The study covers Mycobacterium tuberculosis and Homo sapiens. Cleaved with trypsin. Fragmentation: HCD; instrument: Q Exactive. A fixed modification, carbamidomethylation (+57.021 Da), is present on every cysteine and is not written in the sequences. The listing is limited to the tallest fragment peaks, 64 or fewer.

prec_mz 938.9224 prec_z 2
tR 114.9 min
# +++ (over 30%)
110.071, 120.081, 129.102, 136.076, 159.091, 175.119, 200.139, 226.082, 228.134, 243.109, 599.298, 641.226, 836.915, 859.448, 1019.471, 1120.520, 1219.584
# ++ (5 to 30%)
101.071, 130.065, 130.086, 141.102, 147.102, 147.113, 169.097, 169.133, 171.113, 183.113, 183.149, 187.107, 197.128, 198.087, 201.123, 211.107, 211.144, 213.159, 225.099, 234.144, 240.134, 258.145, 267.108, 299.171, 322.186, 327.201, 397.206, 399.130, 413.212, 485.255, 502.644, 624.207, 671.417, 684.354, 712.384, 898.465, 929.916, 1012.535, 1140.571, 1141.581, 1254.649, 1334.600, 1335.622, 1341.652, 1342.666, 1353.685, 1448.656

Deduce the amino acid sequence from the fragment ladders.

Neutral precursor mass: 1875.830 Da, from m/z 938.9224 at charge 2+.

y series, C-terminal residue first, counted from water plus a proton (19.018):
y1 175.119: +156.101 = R
y2 322.186: +147.067 = F
y3 485.255: +163.069 = Y
y4 599.298: +114.043 = N
y5 712.384: +113.086 = L/I
y6 859.448: +147.064 = F
y7 1019.471: +160.023 = C(+57.02)
y8 1120.520: +101.049 = T
y9 1219.584: +99.064 = V
y10 1334.600: +115.016 = D
y11 1448.656: +114.056 = N
From: last y ion; to: whole peptide (MH+); difference: 428.18 = unidentified residues

The steps fix [428.18]NDVTCFLNYFR, where a mass stands for residues that they leave open. L is written for L/I.

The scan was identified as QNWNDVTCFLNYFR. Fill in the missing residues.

QNW accounts for the 428.18 gap (calc. 428.181).
The whole peptide comes to 1875.836 Da, against 1875.830 measured.

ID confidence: firm
Peak identities:
| m/z | ion |
|---|---|
| 101.071 | a1+ |
| 120.081 | imm F |
| 136.076 | imm Y |
| 159.091 | imm W |
| 175.119 | y1+ |
| 183.113 | int VT-H2O |
| 200.139 | int LN-CO |
| 201.123 | int VT |
| 225.099 | b2-H2O+ |
| 226.082 | b2-NH3+ |
| 228.134 | int LN |
| 243.109 | b2+ |
| 322.186 | y2+ |
| 485.255 | y3+ |
| 599.298 | y4+ |
| 641.226 | b5-NH3+ |
| 712.384 | y5+ |
| 859.448 | y6+ |
| 929.916 | precursor-H2O++ |
| 1019.471 | y7+ |
| 1120.520 | y8+ |
| 1219.584 | y9+ |
| 1334.600 | y10+ |
| 1448.656 | y11+ |